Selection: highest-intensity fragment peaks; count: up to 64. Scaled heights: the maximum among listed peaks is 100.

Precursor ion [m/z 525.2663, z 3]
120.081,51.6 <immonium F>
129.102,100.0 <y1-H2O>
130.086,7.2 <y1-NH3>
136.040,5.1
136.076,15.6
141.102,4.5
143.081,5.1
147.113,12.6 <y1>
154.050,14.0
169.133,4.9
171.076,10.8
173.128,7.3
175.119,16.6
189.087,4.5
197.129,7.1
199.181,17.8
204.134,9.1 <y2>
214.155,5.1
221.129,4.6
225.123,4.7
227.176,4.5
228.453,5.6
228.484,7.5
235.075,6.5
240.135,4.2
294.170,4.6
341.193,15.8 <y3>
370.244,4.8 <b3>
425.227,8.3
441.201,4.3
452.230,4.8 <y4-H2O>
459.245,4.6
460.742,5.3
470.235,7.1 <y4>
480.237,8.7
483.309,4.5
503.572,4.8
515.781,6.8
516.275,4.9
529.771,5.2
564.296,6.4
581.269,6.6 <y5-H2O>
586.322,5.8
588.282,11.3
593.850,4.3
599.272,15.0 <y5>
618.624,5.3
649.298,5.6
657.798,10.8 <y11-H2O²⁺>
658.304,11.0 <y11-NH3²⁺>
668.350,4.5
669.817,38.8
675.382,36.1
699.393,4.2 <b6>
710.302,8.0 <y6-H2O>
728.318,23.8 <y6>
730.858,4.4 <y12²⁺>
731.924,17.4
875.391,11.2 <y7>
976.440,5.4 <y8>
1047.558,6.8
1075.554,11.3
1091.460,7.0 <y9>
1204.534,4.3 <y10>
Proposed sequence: IKQLDTFEEEHGK (firm, 99%)
Modifications: none; Mass error: -0.8 ppm; Cleavages seen: 11 of 12; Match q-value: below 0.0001; Protein's organism: Homo sapiens; Observed mass: 1572.777 Da

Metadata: Source organism: Homo sapiens. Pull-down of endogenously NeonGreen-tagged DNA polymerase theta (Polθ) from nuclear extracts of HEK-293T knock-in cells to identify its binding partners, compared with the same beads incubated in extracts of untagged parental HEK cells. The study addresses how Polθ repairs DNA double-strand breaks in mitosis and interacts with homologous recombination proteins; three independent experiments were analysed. For digestion, trypsin was used. Fragmentation was carried out by HCD, with Orbitrap Exploris 480 as the instrument.